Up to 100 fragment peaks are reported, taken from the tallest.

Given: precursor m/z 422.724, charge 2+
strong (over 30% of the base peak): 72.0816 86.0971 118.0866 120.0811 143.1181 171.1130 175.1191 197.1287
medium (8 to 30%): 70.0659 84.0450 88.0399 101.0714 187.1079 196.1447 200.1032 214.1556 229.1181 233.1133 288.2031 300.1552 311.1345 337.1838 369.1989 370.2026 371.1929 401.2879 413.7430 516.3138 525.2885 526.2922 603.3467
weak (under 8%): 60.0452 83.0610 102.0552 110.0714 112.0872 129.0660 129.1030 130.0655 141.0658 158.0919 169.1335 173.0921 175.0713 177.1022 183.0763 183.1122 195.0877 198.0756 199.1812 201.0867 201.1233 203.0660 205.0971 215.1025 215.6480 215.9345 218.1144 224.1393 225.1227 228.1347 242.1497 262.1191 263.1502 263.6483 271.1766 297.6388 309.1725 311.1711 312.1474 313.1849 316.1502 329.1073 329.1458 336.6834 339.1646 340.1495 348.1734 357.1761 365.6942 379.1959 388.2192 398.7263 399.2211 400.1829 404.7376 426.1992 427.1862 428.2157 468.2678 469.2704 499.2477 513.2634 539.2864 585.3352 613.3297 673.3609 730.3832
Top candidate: AVEAQLDV (confidence 0.99)
Chemical formula: C36H61N9O14
Calculated monoisotopic mass: 843.4338 Da
Share of listed intensity explained: 42%
Cleavages seen: 6 of 7
Protein match: Uncharacterized protein (FRAAL5638, Q0RE41)
Taxon: Frankia alni
Peak identities:
- 72.08: Imm-V
- 84.05: Imm-E-H2O
- 86.10: Imm-L/I
- 88.04: Imm-D
- 101.07: Imm-Q
- 102.06: Imm-E
- 118.09: y1
- 143.12: a2
- 171.11: b2
- 215.10: y2-H2O
- 233.11: y2
- 300.16: b3
- 311.13: internal-EAQ-H2O
- 313.18: internal-AQL
- 329.15: internal-EAQ
- 357.18: internal-QLD
- 371.19: b4
- 428.22: internal-VEAQ
- 499.25: b5

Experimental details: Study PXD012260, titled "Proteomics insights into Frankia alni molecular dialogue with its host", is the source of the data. Biological source: Frankia alni ACN14a. The sample: strain: ACN14a. The protease here was trypsin. Acquired on Q Exactive.